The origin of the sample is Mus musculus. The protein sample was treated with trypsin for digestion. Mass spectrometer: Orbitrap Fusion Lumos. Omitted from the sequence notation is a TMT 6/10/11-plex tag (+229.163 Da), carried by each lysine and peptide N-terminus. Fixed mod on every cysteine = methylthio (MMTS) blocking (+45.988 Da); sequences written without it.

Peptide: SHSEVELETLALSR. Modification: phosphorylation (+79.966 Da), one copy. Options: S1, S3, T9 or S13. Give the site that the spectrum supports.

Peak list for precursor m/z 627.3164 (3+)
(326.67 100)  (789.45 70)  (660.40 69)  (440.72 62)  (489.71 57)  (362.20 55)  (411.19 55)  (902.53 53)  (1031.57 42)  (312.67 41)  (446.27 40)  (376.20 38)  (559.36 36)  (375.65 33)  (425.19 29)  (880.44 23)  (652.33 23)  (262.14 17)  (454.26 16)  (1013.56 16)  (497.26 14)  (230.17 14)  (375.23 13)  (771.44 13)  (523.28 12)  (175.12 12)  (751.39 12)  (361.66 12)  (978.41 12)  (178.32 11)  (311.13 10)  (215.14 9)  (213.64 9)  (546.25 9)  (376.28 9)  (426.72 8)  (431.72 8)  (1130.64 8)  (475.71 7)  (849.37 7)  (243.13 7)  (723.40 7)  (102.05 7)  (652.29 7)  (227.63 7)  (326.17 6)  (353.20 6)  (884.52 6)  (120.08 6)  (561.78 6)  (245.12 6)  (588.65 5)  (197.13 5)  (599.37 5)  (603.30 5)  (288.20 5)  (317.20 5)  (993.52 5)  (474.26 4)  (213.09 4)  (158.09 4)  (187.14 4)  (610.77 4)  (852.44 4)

Modification site S3, peptide SHS[Phospho]EVELETLALSR. The observation of b2^2 at 227.63, b1 at 317.20 and b2 at 454.26 is consistent with S3 and inconsistent with S1. The ions b6^2 at 489.71, y6 at 660.40 and y7 at 789.45 fit S3 and not T9. The evidence from b6^2 at 489.71, y6 at 660.40 and y7 at 789.45 fits S3 and not S13.

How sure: firm
Peak assignments: immonium E 102.05, y1-17 158.09, y1 175.12, int. TL-28 187.14, int. TL-18 197.13, int. TL 215.14, b2^2 227.63, whole tag 230.17, int. EL 243.13, y2-17 245.12, b3-98^2 262.14, b3^2 311.13, b1 317.20, b4-98^2 326.67, y3 375.23, b4^2 375.65, b5-98^2 376.20, b5^2 425.19, b6-98^2 440.72, y4 446.27, b2 454.26, b6^2 489.71, b7-98^2 497.26, b3-98 523.28, b7^2 546.25, y5 559.36, b8-98^2 561.78, b8^2 610.77, b9-18^2 652.29, b4-98 652.33, y6 660.40, b5-98 751.39, y7-18 771.44, y7 789.45, b5 849.37, b6-98 880.44, y8-18 884.52, y8 902.53, b6 978.41, b7-98 993.52, y9-18 1013.56, y9 1031.57, y10 1130.64